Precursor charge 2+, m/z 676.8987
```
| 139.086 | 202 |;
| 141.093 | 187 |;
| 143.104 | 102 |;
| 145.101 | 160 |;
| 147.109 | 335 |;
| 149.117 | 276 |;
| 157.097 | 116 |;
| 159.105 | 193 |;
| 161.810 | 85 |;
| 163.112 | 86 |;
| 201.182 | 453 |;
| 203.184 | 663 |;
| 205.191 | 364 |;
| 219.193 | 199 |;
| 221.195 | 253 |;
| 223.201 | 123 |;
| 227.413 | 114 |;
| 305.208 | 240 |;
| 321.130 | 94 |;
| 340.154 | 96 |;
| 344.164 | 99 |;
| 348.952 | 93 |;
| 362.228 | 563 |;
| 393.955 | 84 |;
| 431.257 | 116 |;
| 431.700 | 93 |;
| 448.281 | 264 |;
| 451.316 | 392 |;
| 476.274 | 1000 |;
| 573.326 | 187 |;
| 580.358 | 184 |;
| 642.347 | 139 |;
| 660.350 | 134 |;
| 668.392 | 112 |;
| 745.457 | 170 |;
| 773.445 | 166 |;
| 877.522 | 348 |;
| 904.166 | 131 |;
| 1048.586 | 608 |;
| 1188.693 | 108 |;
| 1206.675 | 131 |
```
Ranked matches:
#1 (+304.21)-GNPSLEK(+304.21)	very strong
PTMs: an iTRAQ 8-plex tag on the N-terminus and an iTRAQ 8-plex tag on K7
Error: -6.8 ppm
Explained intensity: 39%
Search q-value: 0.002
Peak labels:
305.208 → tag ion
362.228 → b1
448.281 → a2
451.316 → y1
476.274 → b2
573.326 → b3
580.358 → y2
642.347 → b4-H2O
660.350 → b4
668.392 → p-NH3++
773.445 → b5
877.522 → y5

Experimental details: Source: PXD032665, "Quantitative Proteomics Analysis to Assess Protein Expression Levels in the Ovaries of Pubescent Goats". Sample from Capra hircus. The sample: strain: Anhui white goat; material: ovary; itraq mix: prepubertal and pubertal ovaries. Proteolysis: trypsin. Acquisition instrument: Q Exactive HF.